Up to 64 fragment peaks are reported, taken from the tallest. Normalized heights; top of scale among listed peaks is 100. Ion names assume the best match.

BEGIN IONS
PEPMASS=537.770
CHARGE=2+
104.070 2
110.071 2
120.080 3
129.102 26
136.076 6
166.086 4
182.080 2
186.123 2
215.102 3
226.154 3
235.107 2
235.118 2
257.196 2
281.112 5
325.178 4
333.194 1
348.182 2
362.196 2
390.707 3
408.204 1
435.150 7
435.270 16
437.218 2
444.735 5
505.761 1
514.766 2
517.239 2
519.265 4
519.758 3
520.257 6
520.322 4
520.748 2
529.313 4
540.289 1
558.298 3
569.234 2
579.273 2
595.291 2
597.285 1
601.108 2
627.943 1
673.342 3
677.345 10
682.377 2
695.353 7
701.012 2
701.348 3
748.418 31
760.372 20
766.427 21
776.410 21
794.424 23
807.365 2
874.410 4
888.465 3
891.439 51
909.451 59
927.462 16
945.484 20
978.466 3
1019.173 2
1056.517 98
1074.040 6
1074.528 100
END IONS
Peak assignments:
m/z 166.086: y(1)
m/z 281.112: y(2)
m/z 517.239: y(4)
m/z 673.342: y(5)
m/z 760.372: y(6)
m/z 888.465: y(7)
m/z 444.735: y(7)++
m/z 945.484: y(8)
m/z 558.298: b(5)
m/z 695.353: b(6)
m/z 348.182: b(6)++
m/z 794.424: b(7)
m/z 909.451: b(8)
m/z 540.289: b(5)-H2O
m/z 677.345: b(6)-H2O
m/z 776.410: b(7)-H2O
m/z 891.439: b(8)-H2O
m/z 766.427: a(7)
m/z 1074.528: precursor
m/z 110.071: immonium H
m/z 120.080: immonium F
Proposed sequence: EGKSRHVDF (secure)
PTMs: none; Matched intensity: 56%; Cleavages seen: 8 of 8; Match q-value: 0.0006; Neutral mass: 1073.525 Da

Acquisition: The sample: organism: Homo sapiens infected with Mycobacterium bovis BCG; strain: THP-1; material: macrophage-like cells (PMA-differentiated); treatment: infection with BCG-GFP; extract: HLA class I-bound peptides (W6/32 immunoprecipitation); fraction: pooled odd HPLC fractions. These peptides were analyzed without prior protease digestion. Instrument = Orbitrap Fusion Lumos.